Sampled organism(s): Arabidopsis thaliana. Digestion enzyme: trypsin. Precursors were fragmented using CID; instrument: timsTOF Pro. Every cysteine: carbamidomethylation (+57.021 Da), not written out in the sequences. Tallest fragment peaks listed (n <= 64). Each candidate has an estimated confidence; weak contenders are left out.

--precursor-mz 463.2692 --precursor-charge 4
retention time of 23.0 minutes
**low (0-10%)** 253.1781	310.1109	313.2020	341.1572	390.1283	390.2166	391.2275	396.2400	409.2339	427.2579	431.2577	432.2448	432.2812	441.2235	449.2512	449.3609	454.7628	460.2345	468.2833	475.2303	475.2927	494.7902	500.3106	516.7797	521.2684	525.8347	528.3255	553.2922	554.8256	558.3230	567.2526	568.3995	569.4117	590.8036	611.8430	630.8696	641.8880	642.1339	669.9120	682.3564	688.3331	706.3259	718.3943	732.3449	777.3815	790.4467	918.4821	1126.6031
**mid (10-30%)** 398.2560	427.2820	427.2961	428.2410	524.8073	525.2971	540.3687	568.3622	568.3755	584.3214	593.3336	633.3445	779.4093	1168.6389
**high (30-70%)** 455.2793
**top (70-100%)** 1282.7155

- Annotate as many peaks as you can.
  * 682.3564 = y5
* 779.4093 = y6 +P
* 390.2166 = y6^2+
* 524.8073 = y8^2+ +LR
* 593.3336 = y9^2+ +H
* 1282.7155 = y10 +P
* 428.2410 = y10^3+
* 398.2560 = b3 +RIQ
* 455.2793 = b4 +G
* 568.3622 = b5 +I
* 449.2512 = y3-17
* 918.4821 = y7-17
* 1168.6389 = y9-17
* 584.3214 = y9-18^2+
* 633.3445 = y10-17^2+
* 718.3943 = y12-17^2+
* 427.2820 = a4
* 540.3687 = a5

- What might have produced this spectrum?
  RIQGIPHLRPSEYKR (0.99)

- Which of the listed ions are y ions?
  y5, y6, y8, y9 and y10.

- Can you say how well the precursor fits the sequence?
  The calculated m/z equals 463.2681; accordingly, the error equals +2.3 ppm.